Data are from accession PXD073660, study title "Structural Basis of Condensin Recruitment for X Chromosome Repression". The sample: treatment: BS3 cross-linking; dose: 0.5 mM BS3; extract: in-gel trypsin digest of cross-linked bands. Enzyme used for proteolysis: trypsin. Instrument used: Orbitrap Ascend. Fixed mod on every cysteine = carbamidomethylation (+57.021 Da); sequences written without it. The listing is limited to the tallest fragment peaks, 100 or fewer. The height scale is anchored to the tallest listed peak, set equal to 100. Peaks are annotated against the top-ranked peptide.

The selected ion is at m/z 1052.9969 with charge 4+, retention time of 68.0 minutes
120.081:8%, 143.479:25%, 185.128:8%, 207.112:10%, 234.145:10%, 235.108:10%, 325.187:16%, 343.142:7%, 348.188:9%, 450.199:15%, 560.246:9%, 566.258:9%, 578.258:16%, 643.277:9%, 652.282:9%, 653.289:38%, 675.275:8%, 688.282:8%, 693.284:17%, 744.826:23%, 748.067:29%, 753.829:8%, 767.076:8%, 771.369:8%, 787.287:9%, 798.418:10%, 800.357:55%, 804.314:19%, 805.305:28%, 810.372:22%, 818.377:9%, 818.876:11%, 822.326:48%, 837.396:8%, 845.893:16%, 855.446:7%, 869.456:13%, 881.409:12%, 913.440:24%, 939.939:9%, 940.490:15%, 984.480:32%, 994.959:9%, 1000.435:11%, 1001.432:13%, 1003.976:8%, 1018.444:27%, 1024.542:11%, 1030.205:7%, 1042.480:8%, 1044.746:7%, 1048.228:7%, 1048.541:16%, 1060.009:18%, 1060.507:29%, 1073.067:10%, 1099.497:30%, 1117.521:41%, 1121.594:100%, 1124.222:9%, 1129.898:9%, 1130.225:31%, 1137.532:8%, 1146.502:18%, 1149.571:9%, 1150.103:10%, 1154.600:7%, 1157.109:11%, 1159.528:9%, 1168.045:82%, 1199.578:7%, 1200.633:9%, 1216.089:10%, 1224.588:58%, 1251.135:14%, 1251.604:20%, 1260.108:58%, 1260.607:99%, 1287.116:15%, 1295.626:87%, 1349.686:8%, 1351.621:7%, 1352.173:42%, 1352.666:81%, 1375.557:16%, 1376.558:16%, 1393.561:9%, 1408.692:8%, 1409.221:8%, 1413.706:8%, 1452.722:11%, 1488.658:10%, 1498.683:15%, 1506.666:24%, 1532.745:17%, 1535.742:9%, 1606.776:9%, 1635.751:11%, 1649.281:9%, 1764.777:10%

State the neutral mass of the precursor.
Mass (neutral) 4207.958 Da, computed as (m/z − 1.00728) × 4.

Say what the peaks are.
ion	m/z
y2	234.15
y3	348.19
y4	566.26
y5	653.29
y6	800.36
y7	913.44
y8	984.48
y9	1099.50
y13	1498.68
y14	1635.75
y14^2+	818.38
y15	1764.78
y18^2+	1060.01
y19^2+	1117.52
y20^2+	1168.05
y21^2+	1224.59
y22^2+	1260.11
y23^2+	1295.63
y24^2+	1352.17
y30^3+	1129.90
b2	235.11
b4	450.20
b5	578.26
b6	693.28
b7	822.33
b9	1018.44
b10	1146.50
b12	1393.56
b13	1506.67
y17-NH3^2+	994.96
y20-NH3^2+	1159.53
y22-NH3^2+	1251.60
y23-NH3^2+	1287.12
b5-H2O	560.25
b6-H2O	675.28
b7-H2O	804.31
b7-NH3	805.31
b9-H2O	1000.44
b9-NH3	1001.43
b12-H2O	1375.56
b12-NH3	1376.56
b13-H2O	1488.66
a2	207.11
IA internal	185.13
PVQ internal	325.19
imm F	120.08
y14^2+ isotope	818.88
y18^2+ isotope	1060.51
y30^3+ isotope	1130.23
y22^2+ isotope	1260.61
y24^2+ isotope	1352.67

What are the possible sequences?
SFNTQDEPVQCSLIAALTDIQIEHGDQVDALFSW(+31.99)NSK (probable)

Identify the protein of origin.
Condensin complex subunit capg-1 (capg-1, G5EFJ4), residues 762 to 798.

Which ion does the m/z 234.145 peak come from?
That peak, m/z 234.145, is y2: the last 2 residues (SK), charge 1+.